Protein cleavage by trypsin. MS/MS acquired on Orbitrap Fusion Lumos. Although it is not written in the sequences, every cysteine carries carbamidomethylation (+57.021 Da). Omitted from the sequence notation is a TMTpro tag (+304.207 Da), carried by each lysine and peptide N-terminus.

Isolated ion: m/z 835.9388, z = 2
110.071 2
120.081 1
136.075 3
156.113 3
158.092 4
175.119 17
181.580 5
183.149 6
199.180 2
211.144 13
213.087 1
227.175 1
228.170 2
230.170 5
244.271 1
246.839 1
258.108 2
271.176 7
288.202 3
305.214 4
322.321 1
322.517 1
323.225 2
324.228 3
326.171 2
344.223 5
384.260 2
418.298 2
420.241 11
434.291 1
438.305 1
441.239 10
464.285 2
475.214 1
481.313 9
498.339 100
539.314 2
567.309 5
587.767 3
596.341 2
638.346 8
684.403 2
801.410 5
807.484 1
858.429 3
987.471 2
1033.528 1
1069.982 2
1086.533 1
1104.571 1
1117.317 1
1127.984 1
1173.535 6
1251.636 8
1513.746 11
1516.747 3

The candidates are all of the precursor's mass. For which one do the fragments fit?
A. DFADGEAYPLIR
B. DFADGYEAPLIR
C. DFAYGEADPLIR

C, that is, DFAYGEADPLIR. Count of matched b and y ions: 10 for A, 10 for B and 14 for C.

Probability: 99%
Peak assignments: 175.119: y1, 288.202: y2, 498.339: y4, 684.403: y6, 1033.528: y9, 1104.571: y10, 1251.636: y11, 420.241: b1, 567.309: b2, 638.346: b3, 801.410: b4, 858.429: b5, 987.471: b6, 1173.535: b8, 158.092: y1-NH3, 271.176: y2-NH3, 384.260: y3-NH3, 481.313: y4-NH3, 596.341: y5-NH3, 539.314: a2, 183.149: internal-PL-CO, 199.180: internal-LI-CO, 211.144: internal-PL, 213.087: internal-DP, 227.175: internal-LI, 258.108: internal-GEA, 324.228: internal-PLI, 326.171: internal-DPL, 120.081: F immonium, 136.075: Y immonium, 305.214: intact tag